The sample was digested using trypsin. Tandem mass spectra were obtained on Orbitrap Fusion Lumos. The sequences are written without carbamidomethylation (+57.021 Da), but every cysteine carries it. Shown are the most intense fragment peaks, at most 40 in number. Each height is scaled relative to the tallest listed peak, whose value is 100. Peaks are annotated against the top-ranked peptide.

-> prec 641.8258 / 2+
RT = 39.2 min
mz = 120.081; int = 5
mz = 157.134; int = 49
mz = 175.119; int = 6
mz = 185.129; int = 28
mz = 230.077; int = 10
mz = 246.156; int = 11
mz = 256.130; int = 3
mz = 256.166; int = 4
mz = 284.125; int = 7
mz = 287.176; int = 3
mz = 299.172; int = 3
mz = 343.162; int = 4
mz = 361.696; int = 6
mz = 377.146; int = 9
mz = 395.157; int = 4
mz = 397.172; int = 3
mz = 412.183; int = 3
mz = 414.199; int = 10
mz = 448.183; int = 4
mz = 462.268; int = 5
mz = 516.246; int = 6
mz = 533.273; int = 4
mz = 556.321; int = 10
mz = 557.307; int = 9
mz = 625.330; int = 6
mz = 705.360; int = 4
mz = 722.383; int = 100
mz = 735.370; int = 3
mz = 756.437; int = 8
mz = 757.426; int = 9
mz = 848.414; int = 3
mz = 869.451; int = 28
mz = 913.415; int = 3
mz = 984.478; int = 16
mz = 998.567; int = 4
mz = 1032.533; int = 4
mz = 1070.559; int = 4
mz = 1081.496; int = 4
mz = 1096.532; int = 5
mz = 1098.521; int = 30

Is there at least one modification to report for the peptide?
None to report.

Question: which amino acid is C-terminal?
Arginine, R.

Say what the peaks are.
| m/z | ion |
|---|---|
| 722.38 | y6 |
| 157.13 | a2 |
| 1098.52 | y9 |
| 185.13 | b2 |
| 869.45 | y7 |
| 984.48 | y8 |
| 230.08 | int. ND |
| 414.20 | b4 |
| 377.15 | int. NDF |
| 361.70 | y6^2 |
| 175.12 | y1 |
| 625.33 | y5 |
| 462.27 | y4 |
| 120.08 | imm F |
| 343.16 | int. LND |
| 705.36 | y6-NH3 |
| 1081.50 | y9-NH3 |
| 397.17 | b4-NH3 |
| 299.17 | b3 |

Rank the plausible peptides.
ALNDFPYSSLR [99%]

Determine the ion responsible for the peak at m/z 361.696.
The signal at m/z 361.696 corresponds to y6^2, namely the last 6 residues (PYSSLR), charge 2+.

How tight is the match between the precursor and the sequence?
theoretical_mz=641.8250; error=+1.3 ppm.